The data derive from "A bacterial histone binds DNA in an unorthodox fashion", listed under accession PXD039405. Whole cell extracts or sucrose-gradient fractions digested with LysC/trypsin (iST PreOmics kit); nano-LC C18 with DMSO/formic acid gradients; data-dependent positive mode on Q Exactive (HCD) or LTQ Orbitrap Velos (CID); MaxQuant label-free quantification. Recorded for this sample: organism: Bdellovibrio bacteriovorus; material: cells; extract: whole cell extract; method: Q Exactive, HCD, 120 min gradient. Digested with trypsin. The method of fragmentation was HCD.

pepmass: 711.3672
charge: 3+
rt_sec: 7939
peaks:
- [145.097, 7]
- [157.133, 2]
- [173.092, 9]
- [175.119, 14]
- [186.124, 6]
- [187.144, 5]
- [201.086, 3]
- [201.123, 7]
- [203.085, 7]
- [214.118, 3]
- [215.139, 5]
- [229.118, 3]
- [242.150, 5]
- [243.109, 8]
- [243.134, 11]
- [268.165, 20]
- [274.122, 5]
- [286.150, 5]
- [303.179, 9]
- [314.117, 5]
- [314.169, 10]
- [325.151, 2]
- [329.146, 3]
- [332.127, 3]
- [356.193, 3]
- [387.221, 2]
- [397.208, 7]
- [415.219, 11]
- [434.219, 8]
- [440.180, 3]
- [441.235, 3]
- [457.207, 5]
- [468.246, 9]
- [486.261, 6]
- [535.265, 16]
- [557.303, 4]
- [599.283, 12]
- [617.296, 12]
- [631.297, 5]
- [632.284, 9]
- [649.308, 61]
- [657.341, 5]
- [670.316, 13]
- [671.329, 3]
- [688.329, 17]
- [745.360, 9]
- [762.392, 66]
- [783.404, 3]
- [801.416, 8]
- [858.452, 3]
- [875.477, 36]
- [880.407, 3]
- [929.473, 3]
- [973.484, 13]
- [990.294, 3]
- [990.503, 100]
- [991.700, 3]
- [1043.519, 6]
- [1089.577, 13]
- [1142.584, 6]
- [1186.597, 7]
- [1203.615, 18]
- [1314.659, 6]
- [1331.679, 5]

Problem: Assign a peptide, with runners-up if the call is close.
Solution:
1. ATLEAMALQNVDILNTMQR (firm)

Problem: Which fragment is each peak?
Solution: 175.119 (y1), 303.179 (y2), 434.219 (y3), 535.265 (y4), 649.308 (y5), 762.392 (y6), 875.477 (y7), 990.503 (y8), 1089.577 (y9), 1203.615 (y10), 1331.679 (y11), 173.092 (b2), 415.219 (b4), 617.296 (b6), 688.329 (b7), 801.416 (b8), 929.473 (b9), 1043.519 (b10), 1142.584 (b11), 286.150 (y2-NH3), 631.297 (y5-H2O), 632.284 (y5-NH3), 745.360 (y6-NH3), 858.452 (y7-NH3), 973.484 (y8-NH3), 1186.597 (y10-NH3), 657.341 (y11-H2O^2), 268.165 (b3-H2O), 397.208 (b4-H2O), 468.246 (b5-H2O), 599.283 (b6-H2O), 670.316 (b7-H2O), 783.404 (b8-H2O), 145.097 (a2), 387.221 (a4), 186.124 (int NV-CO), 187.144 (int TL-CO), 201.086 (int EA), 201.123 (int DI-CO), 203.085 (int AM), 214.118 (int NV), 215.139 (int TL), 229.118 (int DI), 242.150 (int LQ), 243.109 (int QN), 243.134 (int LE), 274.122 (int AMA), 314.117 (int EAM-H2O), 314.169 (int LEA), 329.146 (int NVD), 332.127 (int EAM), 356.193 (int LQN), 457.207 (int QNVD)

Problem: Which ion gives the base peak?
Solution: The annotation at m/z 990.503 is y8, which stands for the last 8 residues (DILNTMQR), charge 1+.

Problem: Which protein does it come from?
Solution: Glycerol kinase (glpK, Q6MJQ2, Bdellovibrio bacteriovorus), residues 381 to 399.

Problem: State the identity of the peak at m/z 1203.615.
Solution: What appears at m/z 1203.615 is y10, namely the last 10 residues (NVDILNTMQR), charge 1+.

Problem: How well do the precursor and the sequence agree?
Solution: m/z (calc) = 711.3661; error = +1.5 ppm.